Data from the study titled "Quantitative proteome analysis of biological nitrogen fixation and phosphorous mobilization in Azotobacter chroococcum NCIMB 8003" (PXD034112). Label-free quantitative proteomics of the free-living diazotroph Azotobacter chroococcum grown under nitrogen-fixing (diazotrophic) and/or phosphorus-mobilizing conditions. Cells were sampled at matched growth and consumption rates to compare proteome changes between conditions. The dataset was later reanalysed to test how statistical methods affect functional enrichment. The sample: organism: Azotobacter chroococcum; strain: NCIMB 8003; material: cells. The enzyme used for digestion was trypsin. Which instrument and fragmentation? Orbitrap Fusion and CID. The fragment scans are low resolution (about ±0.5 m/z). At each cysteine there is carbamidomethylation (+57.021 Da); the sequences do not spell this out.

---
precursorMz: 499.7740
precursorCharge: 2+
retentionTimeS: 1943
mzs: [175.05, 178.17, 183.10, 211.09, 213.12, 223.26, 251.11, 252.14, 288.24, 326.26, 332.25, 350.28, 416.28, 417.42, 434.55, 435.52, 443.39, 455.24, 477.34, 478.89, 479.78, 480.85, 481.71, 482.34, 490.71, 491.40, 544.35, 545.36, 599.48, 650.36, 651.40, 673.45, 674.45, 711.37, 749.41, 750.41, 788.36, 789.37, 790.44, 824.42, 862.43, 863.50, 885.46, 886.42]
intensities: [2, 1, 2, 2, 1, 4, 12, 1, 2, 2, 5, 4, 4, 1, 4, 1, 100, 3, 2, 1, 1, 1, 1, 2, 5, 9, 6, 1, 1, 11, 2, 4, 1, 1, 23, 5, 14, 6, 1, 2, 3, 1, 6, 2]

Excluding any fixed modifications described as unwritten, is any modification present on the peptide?
Modifications to report: none.

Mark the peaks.
b2 = 211.09; y2 = 288.24; y3 = 416.28; y3 isotope = 417.42; y7(2+) = 443.39; b4 = 455.24; precursor-H2O(2+) = 490.71; y4 = 544.35; y4 isotope = 545.36; y5 = 673.45; y5 isotope = 674.45; b6 = 711.37; y6 = 788.36; y6 isotope = 789.37; y7 = 885.46; y7 isotope = 886.42

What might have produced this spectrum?
LPDEQQIR
Certainty: very high, 99%